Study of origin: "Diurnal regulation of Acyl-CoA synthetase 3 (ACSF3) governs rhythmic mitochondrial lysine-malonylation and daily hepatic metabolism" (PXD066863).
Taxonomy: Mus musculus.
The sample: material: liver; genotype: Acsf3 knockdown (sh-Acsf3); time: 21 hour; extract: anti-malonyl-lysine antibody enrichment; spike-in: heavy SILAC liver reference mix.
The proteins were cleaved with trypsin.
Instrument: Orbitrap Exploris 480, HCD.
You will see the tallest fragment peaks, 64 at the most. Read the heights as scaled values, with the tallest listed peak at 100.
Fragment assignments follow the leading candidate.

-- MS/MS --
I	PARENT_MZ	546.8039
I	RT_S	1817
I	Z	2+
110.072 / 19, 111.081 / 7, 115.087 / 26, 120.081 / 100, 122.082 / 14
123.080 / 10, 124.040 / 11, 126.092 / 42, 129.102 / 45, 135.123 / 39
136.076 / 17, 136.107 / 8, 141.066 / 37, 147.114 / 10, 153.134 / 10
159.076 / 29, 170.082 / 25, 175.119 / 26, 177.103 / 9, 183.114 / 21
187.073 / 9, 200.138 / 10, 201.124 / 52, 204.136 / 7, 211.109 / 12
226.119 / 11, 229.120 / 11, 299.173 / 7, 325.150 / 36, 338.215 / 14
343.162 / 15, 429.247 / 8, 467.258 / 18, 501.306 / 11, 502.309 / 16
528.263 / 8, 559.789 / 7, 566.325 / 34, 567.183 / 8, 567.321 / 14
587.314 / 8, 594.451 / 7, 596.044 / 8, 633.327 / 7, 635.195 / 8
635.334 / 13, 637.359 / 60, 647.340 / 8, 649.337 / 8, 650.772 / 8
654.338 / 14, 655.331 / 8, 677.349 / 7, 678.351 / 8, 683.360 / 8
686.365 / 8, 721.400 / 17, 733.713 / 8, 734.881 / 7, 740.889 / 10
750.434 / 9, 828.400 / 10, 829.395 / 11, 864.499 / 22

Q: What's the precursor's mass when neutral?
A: From (m/z − 1.00728) × 2 we get 1091.593 Da.

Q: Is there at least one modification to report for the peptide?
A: Yes. Modification entry: a heavy SILAC label on K10.

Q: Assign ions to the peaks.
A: 135.123 (y1-H2O), 136.107 (y1-NH3), 153.134 (y1), 201.124 (a2), 211.109 (b2-H2O), 229.120 (b2), 299.173 (int(NLA)), 325.150 (b3-H2O), 338.215 (y3), 343.162 (b3), 467.258 (y4), 566.325 (y5), 637.359 (y6), 750.434 (y7), 864.499 (y8)

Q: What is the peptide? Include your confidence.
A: EVNLAVENAK[+6.0201]
Chance of being right: 0.99

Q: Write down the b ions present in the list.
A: b2 and b3.